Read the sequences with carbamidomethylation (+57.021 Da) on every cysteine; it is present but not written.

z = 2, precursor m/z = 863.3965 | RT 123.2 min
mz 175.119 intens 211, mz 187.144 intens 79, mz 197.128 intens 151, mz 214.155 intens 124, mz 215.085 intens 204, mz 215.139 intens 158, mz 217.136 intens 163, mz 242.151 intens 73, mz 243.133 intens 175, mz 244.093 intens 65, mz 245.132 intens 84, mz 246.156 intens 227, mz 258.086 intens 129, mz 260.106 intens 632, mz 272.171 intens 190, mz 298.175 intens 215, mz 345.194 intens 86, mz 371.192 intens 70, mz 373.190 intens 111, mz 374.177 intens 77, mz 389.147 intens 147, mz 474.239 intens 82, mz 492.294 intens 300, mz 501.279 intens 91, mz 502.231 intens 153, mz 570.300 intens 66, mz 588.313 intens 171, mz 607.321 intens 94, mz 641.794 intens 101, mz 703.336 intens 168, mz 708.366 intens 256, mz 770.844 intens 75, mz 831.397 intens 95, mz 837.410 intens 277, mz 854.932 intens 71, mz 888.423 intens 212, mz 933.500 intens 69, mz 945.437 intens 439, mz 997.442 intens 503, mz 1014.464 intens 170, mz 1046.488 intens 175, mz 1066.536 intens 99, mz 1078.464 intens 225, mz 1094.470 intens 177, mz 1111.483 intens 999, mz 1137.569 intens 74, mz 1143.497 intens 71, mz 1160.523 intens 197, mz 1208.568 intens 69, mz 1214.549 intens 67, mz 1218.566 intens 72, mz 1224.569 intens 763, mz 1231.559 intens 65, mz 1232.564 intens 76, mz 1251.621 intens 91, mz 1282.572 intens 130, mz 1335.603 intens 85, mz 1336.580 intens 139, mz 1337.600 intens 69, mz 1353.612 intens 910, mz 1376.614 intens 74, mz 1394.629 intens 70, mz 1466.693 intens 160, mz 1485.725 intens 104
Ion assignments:
y1	175.12
y2	246.16
y4	492.29
y5	607.32
y6	708.37
y7	837.41
y8	997.44
y9	1111.48
y10	1224.57
y11	1353.61
y12	1466.69
b3	260.11
b4	373.19
b5	502.23
y11-H2O	1335.60
y11-NH3	1336.58
a4	345.19
a5	474.24
internal MI-CO	217.14
internal IE	243.13
internal MI	245.13
internal MIE	374.18
Sequence: GAMIELNCETDFVAR - very high, 99%
Theoretical neutral mass: 1724.7862 Da
Precursor mass error: -4.5 ppm
Intensity explained: 55%
Backbone bonds with an ion: 11 of 14
Taxon: Aquifex aeolicus
Neutral mass: 1724.778 Da
Order not shown by the fragments: G1-M3, F12-V13
Likely co-fragmented peptide: ITTICFDNEVYANTGGQDSGATPR, 3+, precursor 863.06. Ions: b2 215.14, y2 272.17, y5 501.28, y6 588.31, y7 703.34, y8 831.40, y9 888.42, y10 945.44, y11 1046.49, y12 1160.52, y13 1231.56, y14 1394.63

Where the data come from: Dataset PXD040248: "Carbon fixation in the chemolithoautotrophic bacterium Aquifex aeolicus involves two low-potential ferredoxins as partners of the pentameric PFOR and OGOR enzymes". The specimen is from Aquifex aeolicus. Sample details: strain: VF5; material: cells; medium: SME mineral medium with thiosulfate under H2/CO2; time: late exponential phase; extract: total protein extract (5% SDS), S-Trap digestion. The peptides result from digestion with trypsin. Fragmentation: HCD; instrument: Q Exactive.